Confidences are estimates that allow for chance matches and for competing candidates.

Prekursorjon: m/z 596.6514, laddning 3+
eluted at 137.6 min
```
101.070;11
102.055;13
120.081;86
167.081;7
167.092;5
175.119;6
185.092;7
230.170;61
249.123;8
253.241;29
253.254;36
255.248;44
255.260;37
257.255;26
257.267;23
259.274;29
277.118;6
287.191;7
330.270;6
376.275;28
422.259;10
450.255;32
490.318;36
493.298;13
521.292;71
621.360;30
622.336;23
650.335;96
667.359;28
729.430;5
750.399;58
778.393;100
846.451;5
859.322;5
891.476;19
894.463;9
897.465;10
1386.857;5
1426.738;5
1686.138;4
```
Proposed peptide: [TMT6plex]-GYAEQLFEMNK[TMT6plex] (99%)
Precursor error: -0.3 ppm; Explained intensity: 69%; Bonds covered: 10 of 10; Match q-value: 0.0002; From protein: Neutral ceramidase (MGAL_10B062732, A0A8B6BSA5); Measured neutral mass: 1786.932 Da; Order not fixed by the main ion series: none
Marked peaks: 101.070 imm. Q, 102.055 imm. E, 120.081 imm. F, 230.170 intact tag, 249.123 int. FE-CO, 277.118 int. FE, 287.191 b1, 376.275 y1, 422.259 a2, 450.255 b2, 490.318 y2, 493.298 a3, 521.292 b3, 621.360 y3, 622.336 a4, 650.335 b4, 750.399 y4, 778.393 b5, 891.476 b6, 897.465 y5

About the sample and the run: Material from Mytilus galloprovincialis was analysed. Sample conditions: material: oocytes; multiplexed conditions: seawater control, DMSO 1.5 M, ethylene glycol 1.5 M, each cryoprotectant with flash freezing or monitored slow freezing; fraction: 5. enzyme=trypsin. The experiment used LTQ Orbitrap Elite as its mass spectrometer.